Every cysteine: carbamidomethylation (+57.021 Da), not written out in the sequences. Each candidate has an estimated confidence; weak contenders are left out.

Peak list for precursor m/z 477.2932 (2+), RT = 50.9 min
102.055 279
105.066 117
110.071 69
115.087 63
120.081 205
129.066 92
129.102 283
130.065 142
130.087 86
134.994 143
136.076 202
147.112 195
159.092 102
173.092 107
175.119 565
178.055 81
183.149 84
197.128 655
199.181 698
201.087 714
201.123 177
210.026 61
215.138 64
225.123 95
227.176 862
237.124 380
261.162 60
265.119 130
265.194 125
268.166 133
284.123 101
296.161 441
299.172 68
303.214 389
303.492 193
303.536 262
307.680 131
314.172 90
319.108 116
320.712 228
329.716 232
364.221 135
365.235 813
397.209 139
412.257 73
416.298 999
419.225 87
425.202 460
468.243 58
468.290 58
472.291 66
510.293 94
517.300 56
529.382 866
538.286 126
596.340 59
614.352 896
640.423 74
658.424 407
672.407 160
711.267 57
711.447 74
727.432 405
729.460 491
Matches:
1. (-17.03)-QIAEILKR | 0.98
Elemental formula: C43H76N12O12
Monoisotopic mass: 952.5706 Da
Precursor mass error: +1.3 ppm
Explained intensity: 64%
Cleavages seen: 6 of 7
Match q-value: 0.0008
Neutral mass: 952.572 Da
Residues whose order the peaks leave open: Q1-I2
Annotated peaks: 102.06 -> Imm-E, 173.09 -> internal AE-CO, 175.12 -> y1+, 197.13 -> a2+, 199.18 -> internal IL-CO, 201.09 -> internal AE, 225.12 -> b2+, 227.18 -> internal IL, 265.19 -> y4++, 268.17 -> a3+, 296.16 -> b3+, 303.21 -> y2+, 314.17 -> internal IAE, 320.71 -> y5-H2O++, 329.72 -> y5++, 365.24 -> y6++, 397.21 -> a4+, 416.30 -> y3+, 425.20 -> b4+, 468.29 -> prec-H2O++, 510.29 -> a5+, 529.38 -> y4+, 538.29 -> b5+, 658.42 -> y5+, 711.45 -> y6-H2O+, 729.46 -> y6+

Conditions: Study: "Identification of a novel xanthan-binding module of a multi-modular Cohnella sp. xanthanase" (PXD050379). Derived from Cohnella sp. Experimental condition: strain: 56 VKM B-36720; genome: JAZDQE000000000; material: culture supernatant (secretome); extract: in-gel tryptic digest. enzyme=trypsin. Note that the data were acquired on Q Exactive HF with HCD fragmentation.